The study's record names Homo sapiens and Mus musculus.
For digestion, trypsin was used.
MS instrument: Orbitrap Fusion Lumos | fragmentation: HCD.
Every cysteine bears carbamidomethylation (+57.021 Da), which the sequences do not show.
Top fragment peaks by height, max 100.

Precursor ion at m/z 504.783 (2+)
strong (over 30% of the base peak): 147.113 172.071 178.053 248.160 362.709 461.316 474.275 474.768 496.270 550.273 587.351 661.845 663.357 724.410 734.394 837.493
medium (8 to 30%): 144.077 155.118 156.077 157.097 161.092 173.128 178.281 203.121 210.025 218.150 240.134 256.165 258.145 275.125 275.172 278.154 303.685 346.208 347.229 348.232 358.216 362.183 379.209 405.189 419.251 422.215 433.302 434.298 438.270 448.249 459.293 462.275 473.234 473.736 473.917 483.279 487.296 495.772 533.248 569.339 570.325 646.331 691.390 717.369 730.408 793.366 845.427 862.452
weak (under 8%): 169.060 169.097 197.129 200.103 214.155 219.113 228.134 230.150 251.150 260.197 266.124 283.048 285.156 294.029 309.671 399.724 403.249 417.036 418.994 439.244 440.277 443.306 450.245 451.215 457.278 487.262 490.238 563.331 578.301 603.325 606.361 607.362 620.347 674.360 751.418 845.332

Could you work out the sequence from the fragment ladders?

At charge 2+, a precursor m/z of 504.783 gives a neutral mass of 1007.551 Da.

For the y series, read from the C-terminus and start from water plus a proton (19.018):
y1 147.113: +128.095 = K
y2 275.172: +128.059 = Q
y3 346.208: +71.036 = A
y4 459.293: +113.085 = L/I
y5 587.351: +128.058 = Q
y6 724.410: +137.059 = H
y7 837.493: +113.083 = L/I
Between the last y ion and the whole peptide (MH+): 171.07 = a gap that could be G + N

Start at 1.007 (a proton) and follow the b series from the N-terminus:
b 172.071: +171.064 = a gap that could be G + N
b 285.156: +113.085 = L/I
b 422.215: +137.059 = H
b 550.273: +128.058 = Q
b 663.357: +113.084 = L/I
b 734.394: +71.037 = A
b 862.452: +128.058 = Q
From the final b ion to the whole peptide (MH+ minus water): 128.10 = K

These singly charged ions give only part of the sequence: [gap 171.064]LHQLAQK. L stands for leucine or isoleucine, which have the same mass.

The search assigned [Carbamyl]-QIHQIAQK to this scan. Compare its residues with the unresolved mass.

[Carbamyl]-Q weighs 171.064, for the gap of 171.064.
Peptide mass: 1007.551 Da (calculated).

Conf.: fairly confident, 90%
Annotation: 147.113: y1, 275.172: y2, 346.208: y3, 459.293: y4, 230.150: y4++, 587.351: y5, 724.410: y6, 362.709: y6++, 837.493: y7, 419.251: y7++, 172.071: b1, 285.156: b2, 422.215: b3, 550.273: b4, 663.357: b5, 734.394: b6, 862.452: b7, 258.145: y2-NH3, 570.325: y5-NH3, 405.189: b3-NH3, 533.248: b4-NH3, 646.331: b5-NH3, 717.369: b6-NH3, 845.427: b7-NH3, 144.077: a1, 496.270: prec-NH3++, 200.103: internal AQ, 251.150: internal IH, 266.124: internal HQ, 379.209: internal IHQ, 450.245: internal HQIA